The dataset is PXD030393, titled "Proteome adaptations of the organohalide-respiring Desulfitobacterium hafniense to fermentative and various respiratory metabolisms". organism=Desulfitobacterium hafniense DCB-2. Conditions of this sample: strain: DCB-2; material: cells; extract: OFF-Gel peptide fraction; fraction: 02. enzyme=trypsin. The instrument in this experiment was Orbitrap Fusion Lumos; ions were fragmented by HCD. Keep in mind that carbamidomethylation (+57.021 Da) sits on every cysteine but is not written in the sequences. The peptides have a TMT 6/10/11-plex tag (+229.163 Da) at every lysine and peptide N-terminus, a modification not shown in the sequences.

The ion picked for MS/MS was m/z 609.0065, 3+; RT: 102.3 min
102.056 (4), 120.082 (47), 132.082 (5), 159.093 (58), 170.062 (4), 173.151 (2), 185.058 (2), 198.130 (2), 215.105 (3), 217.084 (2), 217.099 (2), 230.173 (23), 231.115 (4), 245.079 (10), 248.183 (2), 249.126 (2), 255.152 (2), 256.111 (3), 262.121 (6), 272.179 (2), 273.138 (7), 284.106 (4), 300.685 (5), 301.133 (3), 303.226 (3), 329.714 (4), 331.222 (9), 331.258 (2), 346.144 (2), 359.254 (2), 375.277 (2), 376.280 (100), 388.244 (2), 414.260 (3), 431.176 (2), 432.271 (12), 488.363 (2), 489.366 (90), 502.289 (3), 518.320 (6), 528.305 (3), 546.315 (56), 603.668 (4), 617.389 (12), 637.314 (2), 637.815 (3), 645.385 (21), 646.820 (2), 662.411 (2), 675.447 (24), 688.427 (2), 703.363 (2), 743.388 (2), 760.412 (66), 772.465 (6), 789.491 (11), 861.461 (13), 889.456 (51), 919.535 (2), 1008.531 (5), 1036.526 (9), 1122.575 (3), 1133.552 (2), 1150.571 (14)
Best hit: TTNVDEFNWLK
Match probability: 99%
Other possibilities: none
Mods: only the fixed ones; Bonds covered: 10 of 10; From protein: NADH-quinone oxidoreductase subunit K (nuoK, B8FRK0); Position in protein: 99-109; Species: Desulfitobacterium hafniense
Assignments: y1 at 376.28; y2 at 489.37; b5 at 760.41; W immonium at 159.09; b3 at 546.32; b6 at 889.46; F immonium at 120.08; y3 at 675.45; tag ion at 230.17; b4 at 645.39; b8 at 1150.57; a6 at 861.46; a4 at 617.39; b2 at 432.27; y4 at 789.49; int(DE) at 245.08; b1 at 331.22; b7 at 1036.53; int(NW-CO) at 273.14; a3 at 518.32; int(FN) at 262.12; y4-NH3 at 772.47; a7 at 1008.53; E immonium at 102.06; y3-NH3++ at 329.71; a8 at 1122.58; b3-H2O at 528.31; int(VD) at 215.11; a1 at 303.23; b2-H2O at 414.26; int(NW) at 301.13; int(DE-CO) at 217.08; y5-NH3 at 919.54; b5-NH3 at 743.39; y1-NH3 at 359.25; b8-NH3 at 1133.55